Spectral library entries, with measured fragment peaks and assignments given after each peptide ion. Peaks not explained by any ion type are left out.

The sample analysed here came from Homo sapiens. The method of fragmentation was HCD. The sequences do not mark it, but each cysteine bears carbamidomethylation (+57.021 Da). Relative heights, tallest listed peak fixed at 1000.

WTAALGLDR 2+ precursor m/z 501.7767
ion 158.095: 15 [y1-NH3]
ion 159.093: 507 [imm W]
ion 175.121: 214 [y1]
ion 242.153: 10 [internal ALG]
ion 244.132: 35 [internal TAA]
ion 260.141: 107 [a2]
ion 270.126: 118 [b2-H2O]
ion 273.122: 34 [y2-NH3]
ion 288.137: 97 [b2]
ion 290.147: 40 [y2]
ion 341.164: 126 [b3-H2O]
ion 359.175: 34 [b3]
ion 386.204: 22 [y3-NH3]
ion 403.234: 39 [y3]
ion 430.211: 20 [b4]
ion 443.230: 32 [y4-NH3]
ion 460.256: 482 [y4]
ion 493.265: 47 [p-NH3^2+]
ion 556.316: 20 [y5-NH3]
ion 573.341: 284 [y5]
ion 644.378: 394 [y6]
ion 697.404: 16 [y7-H2O]
ion 698.394: 21 [y7-NH3]
ion 715.416: 1000 [y7]
ion 798.456: 29 [y8-H2O]
ion 816.464: 464 [y8]
Confidence: 99%